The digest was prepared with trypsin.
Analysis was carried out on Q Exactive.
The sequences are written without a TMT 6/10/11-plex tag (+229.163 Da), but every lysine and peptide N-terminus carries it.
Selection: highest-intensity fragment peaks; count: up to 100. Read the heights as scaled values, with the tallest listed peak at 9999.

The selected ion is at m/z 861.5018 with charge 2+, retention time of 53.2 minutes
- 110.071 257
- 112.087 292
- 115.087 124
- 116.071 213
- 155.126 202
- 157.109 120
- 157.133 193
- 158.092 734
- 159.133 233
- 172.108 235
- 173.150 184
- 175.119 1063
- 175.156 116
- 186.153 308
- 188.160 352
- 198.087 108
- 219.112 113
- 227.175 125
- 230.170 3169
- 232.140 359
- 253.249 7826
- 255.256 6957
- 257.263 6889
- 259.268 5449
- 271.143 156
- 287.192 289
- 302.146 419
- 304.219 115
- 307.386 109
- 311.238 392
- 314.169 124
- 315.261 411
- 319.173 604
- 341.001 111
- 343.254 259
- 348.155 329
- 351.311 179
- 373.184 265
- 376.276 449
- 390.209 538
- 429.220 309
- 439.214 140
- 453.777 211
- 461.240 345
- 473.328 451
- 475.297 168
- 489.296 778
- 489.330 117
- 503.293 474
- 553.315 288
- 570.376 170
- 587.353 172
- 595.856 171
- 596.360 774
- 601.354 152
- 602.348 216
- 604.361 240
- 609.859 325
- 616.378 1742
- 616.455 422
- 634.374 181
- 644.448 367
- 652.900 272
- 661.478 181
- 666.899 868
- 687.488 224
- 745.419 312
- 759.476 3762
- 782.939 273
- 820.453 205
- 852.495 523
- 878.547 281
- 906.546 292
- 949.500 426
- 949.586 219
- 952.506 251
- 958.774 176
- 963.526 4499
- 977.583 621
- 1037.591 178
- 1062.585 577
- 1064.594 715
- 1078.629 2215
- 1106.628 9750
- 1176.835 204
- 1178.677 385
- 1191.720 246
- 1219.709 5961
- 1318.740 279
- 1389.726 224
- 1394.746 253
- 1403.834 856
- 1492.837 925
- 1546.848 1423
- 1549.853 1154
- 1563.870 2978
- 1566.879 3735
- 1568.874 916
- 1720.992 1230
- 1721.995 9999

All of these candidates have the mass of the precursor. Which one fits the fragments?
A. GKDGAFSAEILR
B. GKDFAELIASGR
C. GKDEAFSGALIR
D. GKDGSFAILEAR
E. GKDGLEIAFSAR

B (GKDFAELIASGR). Totals of matched b and y ions: 5 for A, 17 for B, 7 for C, 5 for D and 5 for E.

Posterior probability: 99%
Fragment ions: immonium R-NH3 = 112.09, y1-H2O+ = 157.11, y1-NH3+ = 158.09, y1+ = 175.12, whole tag = 230.17, y2+ = 232.14, b1+ = 287.19, y3-NH3+ = 302.15, internal AEL = 314.17, y3+ = 319.17, internal FAE = 348.16, y4-NH3+ = 373.18, y4+ = 390.21, internal FAEL = 461.24, y5+ = 503.29, b7-H2O++ = 601.35, y6+ = 616.38, a2+ = 616.46, b2+ = 644.45, b8++ = 666.90, y7+ = 745.42, b3+ = 759.48, precursor-H2O++ = 852.50, a4+ = 878.55, b4+ = 906.55, a5+ = 949.59, y9+ = 963.53, b5+ = 977.58, a6+ = 1078.63, b6+ = 1106.63, a7+ = 1191.72, b7+ = 1219.71, b9+ = 1403.83, precursor+ = 1722.00